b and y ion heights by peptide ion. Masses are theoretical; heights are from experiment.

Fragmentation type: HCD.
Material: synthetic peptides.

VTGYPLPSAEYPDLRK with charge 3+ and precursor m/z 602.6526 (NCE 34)
147.113	6	y(1)
201.123	27	b(2)
258.145	7	b(3)
303.214	3	y(2)
314.692	6	y(5) 2+
396.224	4	y(6) 2+
416.298	47	y(3)
421.208	3	b(4)
496.264	4	y(8) 2+
531.325	3	y(4)
539.780	6	y(9) 2+
588.306	100	y(10) 2+
628.378	37	y(5)
631.345	2	b(6)
644.848	8	y(11) 2+
693.375	13	y(12) 2+
774.906	2	y(13) 2+
791.441	23	y(6)
803.417	1	y(14) 2+
853.941	1	y(15) 2+
920.484	11	y(7)
991.521	12	y(8)
1078.553	16	y(9)
1175.605	71	y(10)
1288.690	4	y(11)
1385.742	5	y(12)

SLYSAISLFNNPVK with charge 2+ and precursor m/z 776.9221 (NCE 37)
147.113	24	y(1)
201.123	86	b(2)
246.181	10	y(2)
343.234	100	y(3)
364.187	21	b(3)
451.219	6	b(4)
457.277	35	y(4)
522.256	11	b(5)
571.320	38	y(5)
635.340	3	b(6)
718.388	54	y(6)
733.406	2	y(13) 2+
831.472	28	y(7)
918.504	97	y(8)
1031.588	41	y(9)
1102.625	19	y(10)
1189.658	26	y(11)
1352.721	8	y(12)

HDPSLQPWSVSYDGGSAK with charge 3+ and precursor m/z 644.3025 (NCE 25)
147.113	2	y(1)
253.093	8	b(2)
275.635	2	b(5) 2+
339.664	7	b(6) 2+
388.190	9	b(7) 2+
419.225	7	y(5)
437.178	5	b(4)
481.230	7	b(8) 2+
524.746	6	b(9) 2+
534.252	19	y(6)
550.262	19	b(5)
627.293	60	y(12) 2+
678.321	100	b(6)
697.315	24	y(7)
784.347	52	y(8)
785.352	12	b(14) 2+
883.416	20	y(9)
961.453	6	b(8)
970.448	43	y(10)
1048.485	2	b(9)
1156.527	5	y(11)
1253.580	20	y(12)

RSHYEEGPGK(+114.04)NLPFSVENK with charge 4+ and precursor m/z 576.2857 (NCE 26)
147.113	2	y(1)
191.103	1	b(3) 2+
261.156	7	y(2)
272.635	3	b(4) 2+
337.156	14	b(5) 2+
381.199	13	b(3)
390.198	4	y(3)
401.678	10	b(6) 2+
410.714	32	y(7) 2+
419.199	4	b(10) 3+
430.188	15	b(7) 2+
457.213	8	b(11) 3+
467.256	3	y(8) 2+
478.715	3	b(8) 2+
494.908	29	b(12) 3+
507.225	4	b(9) 2+
527.259	8	b(13) 3+
544.263	4	b(4)
576.299	81	y(5)
628.294	17	b(10) 2+
673.305	5	b(5)
685.316	14	b(11) 2+
719.343	2	b(18) 3+
722.383	6	y(12) 2+
723.367	16	y(6)
741.858	20	b(12) 2+
750.894	5	y(13) 2+
802.348	7	b(6)
815.415	2	y(14) 2+
820.420	100	y(7)
859.369	9	b(7)
933.504	5	y(8)
1013.444	1	b(9)
1047.547	3	y(9)

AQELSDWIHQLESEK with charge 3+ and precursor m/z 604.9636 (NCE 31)
147.113	21	y(1)
200.103	100	b(2)
276.155	8	y(2)
329.146	27	b(3)
363.187	34	y(3)
435.719	20	y(7) 2+
442.230	3	b(4)
492.261	13	y(8) 2+
585.301	31	y(9) 2+
604.788	8	b(10) 2+
605.314	65	y(5)
642.815	33	y(10) 2+
686.331	94	y(11) 2+
733.373	38	y(6)
742.873	61	y(12) 2+
807.394	95	y(13) 2+
870.432	99	y(7)
871.423	26	y(14) 2+
983.516	31	y(8)
1169.595	13	y(9)
1284.622	7	y(10)
1371.654	11	y(11)

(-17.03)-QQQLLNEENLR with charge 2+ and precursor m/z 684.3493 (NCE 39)
175.119	19	y(1)
240.098	48	b(2)
288.203	6	y(2)
368.156	100	b(3)
402.246	11	y(3)
481.241	8	b(4)
531.289	14	y(4)
660.331	14	y(5)
774.374	52	y(6)
887.458	40	y(7)
1000.542	13	y(8)
1128.601	2	y(9)